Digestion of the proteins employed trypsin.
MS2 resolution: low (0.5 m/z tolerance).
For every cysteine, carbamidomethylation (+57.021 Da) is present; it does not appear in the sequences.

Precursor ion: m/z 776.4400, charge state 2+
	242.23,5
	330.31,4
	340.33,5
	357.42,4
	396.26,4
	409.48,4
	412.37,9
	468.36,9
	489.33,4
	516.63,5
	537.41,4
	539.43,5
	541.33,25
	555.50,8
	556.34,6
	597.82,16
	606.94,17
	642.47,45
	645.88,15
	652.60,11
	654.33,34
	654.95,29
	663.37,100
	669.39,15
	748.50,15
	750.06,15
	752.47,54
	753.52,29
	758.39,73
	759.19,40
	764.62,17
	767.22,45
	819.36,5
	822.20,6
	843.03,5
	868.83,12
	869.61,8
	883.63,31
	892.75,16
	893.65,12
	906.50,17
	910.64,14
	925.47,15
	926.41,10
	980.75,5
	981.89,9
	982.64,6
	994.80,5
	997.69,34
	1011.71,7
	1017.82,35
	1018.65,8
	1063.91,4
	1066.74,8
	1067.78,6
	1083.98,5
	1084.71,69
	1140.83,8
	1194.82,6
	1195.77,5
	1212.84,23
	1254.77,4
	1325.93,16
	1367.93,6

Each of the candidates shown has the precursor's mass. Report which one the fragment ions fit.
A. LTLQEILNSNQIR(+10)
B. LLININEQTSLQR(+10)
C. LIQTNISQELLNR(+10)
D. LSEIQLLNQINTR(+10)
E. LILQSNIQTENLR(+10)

Choose E, LILQSNIQTENLR(+10).

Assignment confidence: confident
Labelled peaks:
* 663.37 = y11^2
* 1084.71 = y9
* 767.22 = p-18^2
* 642.47 = y5
* 997.69 = y8
* 883.63 = y7
* 541.33 = y4
* 1212.84 = y10
* 764.62 = b7-18
* 606.94 = y10^2
* 892.75 = b8-18
* 1325.93 = y11
* 669.39 = b6
* 910.64 = b8
* 652.60 = b6-17
* 412.37 = y3
* 468.36 = b4
* 555.50 = b5
* 1140.83 = b10
* 1066.74 = y9-18
* 1011.71 = b9
* 1194.82 = y10-18
* 1367.93 = b12
* 994.80 = b9-17
* 980.75 = y8-17
* 340.33 = b3
* 537.41 = b5-18
* 1254.77 = b11